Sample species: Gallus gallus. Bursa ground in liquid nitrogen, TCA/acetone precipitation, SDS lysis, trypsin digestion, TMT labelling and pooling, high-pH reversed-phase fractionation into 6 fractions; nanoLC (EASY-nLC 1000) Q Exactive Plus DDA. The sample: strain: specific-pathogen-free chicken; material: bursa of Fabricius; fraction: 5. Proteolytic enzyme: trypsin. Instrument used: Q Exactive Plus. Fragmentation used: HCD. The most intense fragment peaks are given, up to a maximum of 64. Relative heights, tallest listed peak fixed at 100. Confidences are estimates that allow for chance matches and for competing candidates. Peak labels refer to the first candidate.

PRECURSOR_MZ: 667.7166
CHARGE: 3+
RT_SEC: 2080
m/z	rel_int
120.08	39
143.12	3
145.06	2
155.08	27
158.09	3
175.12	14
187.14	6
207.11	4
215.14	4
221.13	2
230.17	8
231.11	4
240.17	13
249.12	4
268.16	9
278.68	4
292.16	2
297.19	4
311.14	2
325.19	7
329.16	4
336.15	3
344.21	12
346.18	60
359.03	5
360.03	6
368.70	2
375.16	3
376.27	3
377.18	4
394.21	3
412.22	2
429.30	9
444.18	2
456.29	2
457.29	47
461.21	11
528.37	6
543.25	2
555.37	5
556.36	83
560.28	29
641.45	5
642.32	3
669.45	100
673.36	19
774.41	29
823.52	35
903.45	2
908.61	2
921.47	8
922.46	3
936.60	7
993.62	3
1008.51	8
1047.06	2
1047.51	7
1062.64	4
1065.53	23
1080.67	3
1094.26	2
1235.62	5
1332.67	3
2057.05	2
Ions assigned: b4 (669.45), b3 (556.36), y3 (346.18), b2 (457.29), imm(F) (120.08), b6 (823.52), y5 (560.28), y7 (774.41), int PG (155.08), y10 (1065.53), y6 (673.36), y1 (175.12), b1 (344.21), y4 (461.21), int LPG (268.16), a2 (429.30), y9 (1008.51), y8 (921.47), tag ion (230.17), int PGIG (325.19), y10-H2O (1047.51), b7 (936.60), int TI-CO (187.14), a3 (528.37), a4 (641.45), b9-H2O (1062.64), y3-NH3 (329.16), int TI (215.14), int FT-H2O (231.11), int FT (249.12), b9 (1080.67), int SFT (336.15), b8 (993.62), y1-NH3 (158.09), int PGIGS (412.22), int FT-CO (221.13), a7 (908.61), y5-NH3 (543.25), int GS (145.06), y4-NH3 (444.18)
Interpretation: (+229.16)-NLVLPGIGSFTIVDGNR, probability 99%
Molecular formula: C87[13C]4H150N23[15N]O26
Theoretical neutral mass: 2000.1258 Da
Share of listed intensity explained: 88%
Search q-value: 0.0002
Precursor neutral mass: 2000.128 Da
Residues whose order the peaks leave open: P5-G6, G15-N16